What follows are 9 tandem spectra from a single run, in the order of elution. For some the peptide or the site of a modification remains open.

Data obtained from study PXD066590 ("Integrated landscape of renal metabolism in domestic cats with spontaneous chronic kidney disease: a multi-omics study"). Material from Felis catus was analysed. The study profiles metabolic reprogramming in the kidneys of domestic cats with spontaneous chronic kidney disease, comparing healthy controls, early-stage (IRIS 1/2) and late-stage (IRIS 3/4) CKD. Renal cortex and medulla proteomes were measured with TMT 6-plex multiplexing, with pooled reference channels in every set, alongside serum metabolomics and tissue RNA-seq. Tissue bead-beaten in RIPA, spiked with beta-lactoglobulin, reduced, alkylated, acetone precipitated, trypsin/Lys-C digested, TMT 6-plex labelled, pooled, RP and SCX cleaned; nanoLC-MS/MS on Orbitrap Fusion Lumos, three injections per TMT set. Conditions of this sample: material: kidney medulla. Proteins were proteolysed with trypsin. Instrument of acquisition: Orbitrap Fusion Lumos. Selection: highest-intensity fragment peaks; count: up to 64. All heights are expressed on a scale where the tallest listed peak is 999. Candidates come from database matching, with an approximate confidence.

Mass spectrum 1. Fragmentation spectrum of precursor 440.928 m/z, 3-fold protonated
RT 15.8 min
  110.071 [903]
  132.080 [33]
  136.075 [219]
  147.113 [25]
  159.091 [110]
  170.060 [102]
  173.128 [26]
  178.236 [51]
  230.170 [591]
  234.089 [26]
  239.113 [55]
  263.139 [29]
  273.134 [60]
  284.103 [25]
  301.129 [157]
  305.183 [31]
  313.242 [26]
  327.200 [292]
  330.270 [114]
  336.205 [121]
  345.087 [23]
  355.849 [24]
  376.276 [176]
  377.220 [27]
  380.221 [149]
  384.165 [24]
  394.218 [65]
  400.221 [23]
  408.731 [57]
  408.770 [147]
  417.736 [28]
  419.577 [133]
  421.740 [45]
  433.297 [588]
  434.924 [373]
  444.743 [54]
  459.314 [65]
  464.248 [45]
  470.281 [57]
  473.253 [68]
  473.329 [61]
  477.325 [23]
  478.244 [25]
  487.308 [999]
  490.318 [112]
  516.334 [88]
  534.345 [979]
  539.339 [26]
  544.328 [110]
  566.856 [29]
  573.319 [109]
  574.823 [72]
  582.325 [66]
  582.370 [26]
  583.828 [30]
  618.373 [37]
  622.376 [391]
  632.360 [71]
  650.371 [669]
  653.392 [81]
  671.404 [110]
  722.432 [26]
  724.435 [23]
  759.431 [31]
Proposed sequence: K(+229.16)EYHTGK(+229.16), 80% or anything else, 20%
Fragment assignments: imm. H 110.07; imm. Y 136.08; tag ion 230.17; internal-HT 239.11; internal-YH-CO 273.13; internal-YH 301.13; y(4)-H2O^2+ 327.20; a(1) 330.27; y(4)^2+ 336.21; y(1) 376.28; b(4)^2+ 394.22; y(5)-H2O^2+ 408.73; y(5)^2+ 417.74; y(2) 433.30; p-H2O^3+ 434.92; b(5)^2+ 444.74; a(2) 459.31; b(6)-H2O^2+ 464.25; b(2)-NH3 470.28; b(6)^2+ 473.25; b(2) 487.31; y(3)-H2O 516.33; y(3) 534.35; a(3) 622.38; b(3)-H2O 632.36; b(3) 650.37; y(4)-H2O 653.39; y(4) 671.40

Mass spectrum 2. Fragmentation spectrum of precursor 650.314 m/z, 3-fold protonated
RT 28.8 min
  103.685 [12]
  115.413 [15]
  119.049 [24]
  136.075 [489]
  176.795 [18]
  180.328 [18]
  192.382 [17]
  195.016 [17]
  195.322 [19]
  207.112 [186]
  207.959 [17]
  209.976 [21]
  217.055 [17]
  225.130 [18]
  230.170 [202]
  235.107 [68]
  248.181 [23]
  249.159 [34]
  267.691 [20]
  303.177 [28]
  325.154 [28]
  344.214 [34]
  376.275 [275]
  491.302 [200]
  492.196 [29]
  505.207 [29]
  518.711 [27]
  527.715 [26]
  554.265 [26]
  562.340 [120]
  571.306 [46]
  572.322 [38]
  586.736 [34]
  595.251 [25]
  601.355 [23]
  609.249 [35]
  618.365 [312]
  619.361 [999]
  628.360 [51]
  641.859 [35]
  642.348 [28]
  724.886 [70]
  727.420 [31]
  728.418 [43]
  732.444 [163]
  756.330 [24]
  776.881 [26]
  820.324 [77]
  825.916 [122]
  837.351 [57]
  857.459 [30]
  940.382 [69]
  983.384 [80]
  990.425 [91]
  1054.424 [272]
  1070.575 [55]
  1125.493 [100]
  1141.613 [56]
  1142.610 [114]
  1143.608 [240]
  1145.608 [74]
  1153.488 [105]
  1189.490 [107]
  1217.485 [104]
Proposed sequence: AYSDM(+15.99)REANYIGADK(+229.16), 99%
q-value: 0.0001
Fragment assignments: imm. Y 136.08; a(2) 207.11; tag ion 230.17; b(2) 235.11; y(1) 376.28; y(2) 491.30; b(9)-H2O^2+ 518.71; b(9)^2+ 527.72; y(3) 562.34; y(4)-H2O 601.36; b(10)^2+ 609.25; y(4) 619.36; y(5) 732.44; b(8) 940.38; b(9)-CH4SO 990.43; b(9) 1054.42; b(10)-CH4SO 1153.49; a(10) 1189.49; b(10) 1217.49

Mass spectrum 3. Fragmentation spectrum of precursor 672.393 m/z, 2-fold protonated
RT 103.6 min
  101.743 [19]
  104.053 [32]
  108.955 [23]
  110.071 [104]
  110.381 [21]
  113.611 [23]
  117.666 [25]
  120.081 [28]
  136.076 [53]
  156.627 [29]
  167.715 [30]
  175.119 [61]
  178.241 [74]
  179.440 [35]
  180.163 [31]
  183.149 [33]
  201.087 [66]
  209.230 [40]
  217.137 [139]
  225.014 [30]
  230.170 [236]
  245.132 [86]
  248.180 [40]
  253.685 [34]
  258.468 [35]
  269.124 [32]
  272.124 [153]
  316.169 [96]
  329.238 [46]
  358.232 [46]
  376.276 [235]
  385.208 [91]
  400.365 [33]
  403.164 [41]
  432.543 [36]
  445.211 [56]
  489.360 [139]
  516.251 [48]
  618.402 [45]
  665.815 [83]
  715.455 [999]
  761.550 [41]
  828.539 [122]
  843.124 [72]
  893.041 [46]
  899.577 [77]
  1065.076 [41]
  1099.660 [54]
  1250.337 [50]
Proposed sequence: MIAEALPELK(+229.16), 99%
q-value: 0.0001
Protein match: Malate dehydrogenase, mitochondrial (MDH2, K0J107)
Fragment assignments: imm. M 104.05; internal-AE 201.09; a(2) 217.14; tag ion 230.17; b(2) 245.13; internal-AEA 272.12; b(3) 316.17; y(1) 376.28; internal-IAEA 385.21; b(4) 445.21; y(2) 489.36; b(5) 516.25; y(3) 618.40; y(4) 715.46; y(5) 828.54; y(6) 899.58; y(8) 1099.66

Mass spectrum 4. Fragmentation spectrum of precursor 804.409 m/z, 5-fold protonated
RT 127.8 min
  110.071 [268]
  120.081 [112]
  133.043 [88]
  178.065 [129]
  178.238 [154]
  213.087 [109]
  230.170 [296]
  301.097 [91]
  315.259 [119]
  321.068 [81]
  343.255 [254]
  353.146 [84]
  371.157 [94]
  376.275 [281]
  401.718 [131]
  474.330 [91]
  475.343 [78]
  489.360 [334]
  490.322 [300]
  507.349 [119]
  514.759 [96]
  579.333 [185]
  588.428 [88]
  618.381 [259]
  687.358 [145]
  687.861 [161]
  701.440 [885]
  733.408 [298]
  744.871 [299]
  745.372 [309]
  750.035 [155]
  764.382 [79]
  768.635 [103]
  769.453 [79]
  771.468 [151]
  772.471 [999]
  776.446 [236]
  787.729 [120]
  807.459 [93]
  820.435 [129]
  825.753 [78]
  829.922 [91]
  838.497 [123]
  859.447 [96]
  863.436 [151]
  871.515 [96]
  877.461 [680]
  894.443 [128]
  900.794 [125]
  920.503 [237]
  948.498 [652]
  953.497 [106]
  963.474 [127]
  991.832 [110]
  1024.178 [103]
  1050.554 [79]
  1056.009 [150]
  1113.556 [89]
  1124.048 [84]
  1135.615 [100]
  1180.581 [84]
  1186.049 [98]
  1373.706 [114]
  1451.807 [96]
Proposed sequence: (+229.16)-LFQDSGAPDGTLNIIHGQHEAVN(+0.98)FIC(+57.02)DHPDIK(+229.16), 95%
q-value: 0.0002
Protein match: methylmalonate-semialdehyde dehydrogenase (CoA acylating) (ALDH6A1, A0ABI8AAA9)
Fragment assignments: imm. H 110.07; imm. F 120.08; imm. C(cam) 133.04; internal-PD 213.09; tag ion 230.17; a(1) 315.26; b(1) 343.26; internal-PDGT 371.16; y(1) 376.28; y(2) 489.36; b(2) 490.32; b(3) 618.38; y(9)^2+ 687.36; y(9)^2+ isotope 687.86; y(4) 701.44; b(4) 733.41; y(10)^2+ 744.87; y(10)^2+ isotope 745.37; b(5) 820.44; y(12)^2+ 829.92; y(5) 838.50; b(6)-H2O 859.45; b(6) 877.46; y(13)^2+ 894.44; y(21)^3+ 900.79; a(7) 920.50; b(7) 948.50; y(24)^3+ 991.83; y(25)^3+ 1024.18; y(7) 1113.56; y(17)^2+ 1124.05; y(9) 1373.71

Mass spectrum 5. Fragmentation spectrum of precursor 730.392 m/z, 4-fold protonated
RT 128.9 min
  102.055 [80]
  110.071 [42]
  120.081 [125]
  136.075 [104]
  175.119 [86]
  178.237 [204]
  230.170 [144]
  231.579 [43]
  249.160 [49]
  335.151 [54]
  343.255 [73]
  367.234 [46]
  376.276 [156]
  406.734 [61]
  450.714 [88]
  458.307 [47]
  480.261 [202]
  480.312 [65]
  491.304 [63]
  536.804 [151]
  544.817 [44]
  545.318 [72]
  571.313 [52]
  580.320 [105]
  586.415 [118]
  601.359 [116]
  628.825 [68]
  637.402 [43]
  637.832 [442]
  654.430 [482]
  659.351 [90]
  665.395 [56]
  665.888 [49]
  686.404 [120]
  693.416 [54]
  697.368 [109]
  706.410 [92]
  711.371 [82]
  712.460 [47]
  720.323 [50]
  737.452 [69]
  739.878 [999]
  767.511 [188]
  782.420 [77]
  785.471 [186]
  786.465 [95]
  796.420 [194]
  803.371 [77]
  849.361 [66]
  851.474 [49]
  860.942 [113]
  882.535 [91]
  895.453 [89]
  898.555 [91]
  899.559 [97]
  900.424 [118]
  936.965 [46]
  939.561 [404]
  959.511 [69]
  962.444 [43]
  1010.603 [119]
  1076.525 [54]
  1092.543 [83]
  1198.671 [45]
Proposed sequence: K(+229.16)TFSHELSDFGLESTAGDIPVVAIR, 75% or (+229.16)-KTFSHELSDFGLESTAGDIPVVAIR, 25%
Too few site-determining ions to place the modification firmly.
Protein match: Protein disulfide-isomerase (PDIA3, A0ABI8ACP4)
Fragment assignments (best match): imm. E 102.06; imm. H 110.07; imm. F 120.08; y(1) 175.12; tag ion 230.17; internal-PVVA 367.23; b(5)-H2O^2+ 406.73; y(4) 458.31; b(6)^2+ 480.26; b(7)^2+ 536.80; b(8)-H2O^2+ 571.31; b(8)^2+ 580.32; b(9)-H2O^2+ 628.83; y(6)-NH3 637.40; b(9)^2+ 637.83; y(6) 654.43; b(4) 693.42; b(10)^2+ 711.37; b(11)^2+ 739.88; y(7) 767.51; b(12)^2+ 796.42; b(13)^2+ 860.94; y(8) 882.54; b(14)-H2O^2+ 895.45; y(9) 939.56; b(6) 959.51; y(10) 1010.60; b(18)^2+ 1076.53; y(12) 1198.67

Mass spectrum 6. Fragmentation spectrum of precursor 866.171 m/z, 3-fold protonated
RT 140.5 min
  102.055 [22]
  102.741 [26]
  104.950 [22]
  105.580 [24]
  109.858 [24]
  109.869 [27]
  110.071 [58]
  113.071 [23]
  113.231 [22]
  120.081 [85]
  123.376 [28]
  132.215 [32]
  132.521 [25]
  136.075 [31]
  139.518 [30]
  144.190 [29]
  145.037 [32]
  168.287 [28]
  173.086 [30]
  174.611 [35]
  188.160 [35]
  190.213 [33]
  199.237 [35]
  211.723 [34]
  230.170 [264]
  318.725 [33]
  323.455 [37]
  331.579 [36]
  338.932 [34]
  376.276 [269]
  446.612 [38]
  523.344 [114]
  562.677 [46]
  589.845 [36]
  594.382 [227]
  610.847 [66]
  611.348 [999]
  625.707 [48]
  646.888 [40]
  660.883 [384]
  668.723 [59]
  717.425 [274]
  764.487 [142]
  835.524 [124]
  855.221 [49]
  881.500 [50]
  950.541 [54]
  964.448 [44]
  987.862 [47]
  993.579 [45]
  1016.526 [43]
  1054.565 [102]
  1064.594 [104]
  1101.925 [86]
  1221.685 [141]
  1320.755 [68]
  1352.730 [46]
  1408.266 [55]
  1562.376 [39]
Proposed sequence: (+229.16)-K(+229.16)EYGGLDVLVNN(+0.98)AGIAFK(+229.16), 95%
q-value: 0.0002
Fragment assignments: imm. E 102.06; imm. F 120.08; imm. Y 136.08; tag ion 230.17; y(1) 376.28; y(2) 523.34; y(3) 594.38; b(7)^2+ 611.35; b(8)^2+ 660.88; b(9)^2+ 717.43; y(5) 764.49; y(6) 835.52; b(12)^2+ 881.50; b(5) 993.58; y(8) 1064.59; b(7) 1221.69; b(8) 1320.76

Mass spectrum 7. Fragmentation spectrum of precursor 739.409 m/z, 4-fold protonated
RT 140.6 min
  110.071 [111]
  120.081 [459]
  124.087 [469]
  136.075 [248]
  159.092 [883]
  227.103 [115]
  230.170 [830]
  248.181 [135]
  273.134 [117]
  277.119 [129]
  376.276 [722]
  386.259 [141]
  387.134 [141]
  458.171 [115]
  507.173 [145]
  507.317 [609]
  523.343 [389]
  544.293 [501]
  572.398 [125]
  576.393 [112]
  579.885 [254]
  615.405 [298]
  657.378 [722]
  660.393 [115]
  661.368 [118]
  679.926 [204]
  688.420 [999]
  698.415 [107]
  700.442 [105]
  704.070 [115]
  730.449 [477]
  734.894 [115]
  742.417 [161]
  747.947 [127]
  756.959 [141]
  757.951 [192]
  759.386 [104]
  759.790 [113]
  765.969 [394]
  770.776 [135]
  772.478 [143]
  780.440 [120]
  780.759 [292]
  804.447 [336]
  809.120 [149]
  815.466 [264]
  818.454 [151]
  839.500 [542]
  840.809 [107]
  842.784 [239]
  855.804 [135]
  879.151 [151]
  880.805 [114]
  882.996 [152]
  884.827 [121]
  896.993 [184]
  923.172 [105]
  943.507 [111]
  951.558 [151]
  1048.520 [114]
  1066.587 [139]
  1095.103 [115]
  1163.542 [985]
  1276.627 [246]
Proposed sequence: (+229.16)-AQDIFEDDIFATEAIK(+229.16)PSQK(+229.16) picked at isotope +1, 99%
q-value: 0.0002
Protein match: FAM21/CAPZIP domain-containing protein (LOC101096765, A0ABI7WTT3)
Fragment assignments: imm. F 120.08; tag ion 230.17; internal-FE 277.12; y(1) 376.28; internal-FEDD 507.17; y(5)^2+ 523.34; b(3) 544.29; y(6)^2+ 579.89; y(7)^2+ 615.41; b(4) 657.38; y(8)^2+ 679.93; y(4) 688.42; y(9)^2+ 730.45; y(10)-H2O^2+ 756.96; y(10)^2+ 765.97; b(5) 804.45; y(11)^2+ 839.50; b(7) 1048.52; y(15)-H2O^2+ 1066.59; b(8) 1163.54; b(9) 1276.63

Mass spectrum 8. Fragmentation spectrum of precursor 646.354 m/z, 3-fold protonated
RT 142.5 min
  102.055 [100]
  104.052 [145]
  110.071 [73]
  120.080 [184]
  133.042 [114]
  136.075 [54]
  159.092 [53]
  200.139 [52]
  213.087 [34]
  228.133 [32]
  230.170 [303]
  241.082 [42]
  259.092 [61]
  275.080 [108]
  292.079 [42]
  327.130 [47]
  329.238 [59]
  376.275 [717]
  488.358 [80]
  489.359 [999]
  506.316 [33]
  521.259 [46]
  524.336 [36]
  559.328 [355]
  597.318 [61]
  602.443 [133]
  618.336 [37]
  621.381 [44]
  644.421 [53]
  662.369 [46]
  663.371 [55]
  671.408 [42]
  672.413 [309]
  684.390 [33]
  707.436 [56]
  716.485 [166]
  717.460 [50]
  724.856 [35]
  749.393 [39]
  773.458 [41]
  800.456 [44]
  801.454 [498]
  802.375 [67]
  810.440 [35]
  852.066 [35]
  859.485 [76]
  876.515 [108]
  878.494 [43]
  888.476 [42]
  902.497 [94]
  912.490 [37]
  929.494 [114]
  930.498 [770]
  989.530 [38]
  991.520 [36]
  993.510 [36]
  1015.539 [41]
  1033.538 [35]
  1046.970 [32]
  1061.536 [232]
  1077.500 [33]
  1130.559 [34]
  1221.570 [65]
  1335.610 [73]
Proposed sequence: (+229.16)-VTEIEEMC(+57.02)NILK(+229.16), 99%
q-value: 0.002
Cleavage: one end was not made by the enzyme
Fragment assignments: imm. E 102.06; imm. M 104.05; imm. C(cam) 133.04; internal-NI-CO 200.14; internal-NI 228.13; tag ion 230.17; internal-EE-H2O 241.08; internal-EE 259.09; internal-C(+57.02)N 275.08; internal-MC(+57.02) 292.08; b(1) 329.24; y(1) 376.28; y(2) 489.36; b(3) 559.33; y(3) 602.44; a(4) 644.42; b(4) 672.41; y(4) 716.49; a(5) 773.46; b(5) 801.45; y(5)-NH3 859.49; y(5) 876.52; a(6) 902.50; b(6)-H2O 912.49; b(6) 930.50; a(7) 1033.54; b(7) 1061.54; b(8) 1221.57; b(9) 1335.61

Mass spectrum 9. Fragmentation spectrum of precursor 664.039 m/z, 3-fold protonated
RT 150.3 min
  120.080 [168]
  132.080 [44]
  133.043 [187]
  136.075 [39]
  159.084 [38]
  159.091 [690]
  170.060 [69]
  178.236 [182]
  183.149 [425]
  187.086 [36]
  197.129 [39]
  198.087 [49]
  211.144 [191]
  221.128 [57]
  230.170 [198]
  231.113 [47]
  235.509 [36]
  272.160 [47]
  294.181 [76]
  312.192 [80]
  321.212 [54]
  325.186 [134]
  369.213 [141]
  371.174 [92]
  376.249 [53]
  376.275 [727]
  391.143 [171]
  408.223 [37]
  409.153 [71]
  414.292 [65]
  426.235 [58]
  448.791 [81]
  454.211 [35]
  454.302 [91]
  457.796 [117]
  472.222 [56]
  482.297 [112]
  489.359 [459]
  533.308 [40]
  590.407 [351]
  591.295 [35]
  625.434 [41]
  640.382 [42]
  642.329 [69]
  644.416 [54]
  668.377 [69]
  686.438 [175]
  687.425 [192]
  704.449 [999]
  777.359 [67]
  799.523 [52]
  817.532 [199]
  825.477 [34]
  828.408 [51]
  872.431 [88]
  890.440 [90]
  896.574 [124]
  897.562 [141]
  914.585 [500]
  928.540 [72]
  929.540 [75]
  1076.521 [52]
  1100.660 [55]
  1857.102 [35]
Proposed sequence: FTC(+57.02)PLTGIWPINTLK(+229.16), 99%
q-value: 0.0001
Protein match: Beta-2-glycoprotein 1 (APOH, A0ABI7X0V5)
Fragment assignments: imm. F 120.08; imm. C(cam) 133.04; imm. W 159.09; internal-PL-CO 183.15; internal-PL 211.14; a(2) 221.13; tag ion 230.17; b(2)-H2O 231.11; internal-LTG 272.16; internal-PLT-H2O 294.18; internal-PLT 312.19; internal-PIN 325.19; internal-PLTG 369.21; internal-C(+57.02)PL 371.17; y(1) 376.28; b(3)-H2O 391.14; b(3) 409.15; internal-PINT 426.24; y(6)-H2O^2+ 448.79; y(6)^2+ 457.80; internal-TC(+57.02)PL 472.22; internal-PLTGI 482.30; y(2) 489.36; y(3) 590.41; internal-PLTGIW 668.38; y(4)-H2O 686.44; y(4)-NH3 687.43; y(4) 704.45; b(7) 777.36; y(5)-H2O 799.52; y(5) 817.53; b(8)-H2O 872.43; b(8) 890.44; y(6)-H2O 896.57; y(6)-NH3 897.56; y(6) 914.59; b(9) 1076.52; y(7) 1100.66